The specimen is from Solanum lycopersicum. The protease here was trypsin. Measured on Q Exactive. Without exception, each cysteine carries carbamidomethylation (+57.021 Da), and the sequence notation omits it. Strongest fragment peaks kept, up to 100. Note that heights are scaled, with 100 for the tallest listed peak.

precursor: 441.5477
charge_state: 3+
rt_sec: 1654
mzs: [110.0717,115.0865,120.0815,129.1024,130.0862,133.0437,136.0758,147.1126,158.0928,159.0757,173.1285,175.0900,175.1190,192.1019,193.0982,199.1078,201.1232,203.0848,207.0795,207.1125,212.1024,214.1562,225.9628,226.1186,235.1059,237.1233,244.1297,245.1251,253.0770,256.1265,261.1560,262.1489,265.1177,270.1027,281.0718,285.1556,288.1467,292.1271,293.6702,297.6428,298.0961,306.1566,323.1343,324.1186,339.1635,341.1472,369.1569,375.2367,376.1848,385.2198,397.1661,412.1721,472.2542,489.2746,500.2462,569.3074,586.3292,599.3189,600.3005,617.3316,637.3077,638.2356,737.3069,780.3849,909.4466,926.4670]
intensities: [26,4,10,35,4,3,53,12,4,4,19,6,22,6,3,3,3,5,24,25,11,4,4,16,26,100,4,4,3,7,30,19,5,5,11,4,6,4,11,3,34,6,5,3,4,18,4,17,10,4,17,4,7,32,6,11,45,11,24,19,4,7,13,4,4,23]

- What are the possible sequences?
  VCHPQDPNLSR
Estimated probability: 0.99

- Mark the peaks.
  110.0717	H immonium
133.0437	C(cam) immonium
158.0928	y1-NH3+
175.1190	y1+
245.1251	y2-NH3+
262.1489	y2+
285.1556	y5-NH3++
293.6702	y5++
341.1472	int. PQD
369.1569	b6++
375.2367	y3+
397.1661	b3+
472.2542	y4-NH3+
489.2746	y4+
569.3074	y5-NH3+
586.3292	y5+
737.3069	b6+
909.4466	y8-NH3+
926.4670	y8+

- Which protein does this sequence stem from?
  HTH myb-type domain-containing protein (A0A3Q7EST3), residues 567 to 577.

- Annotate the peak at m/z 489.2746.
  The ion observed at m/z 489.2746 is y4+. It represents the last 4 residues (NLSR), charge 1+.

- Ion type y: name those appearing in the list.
  y1, y2, y3, y4, y5 and y8.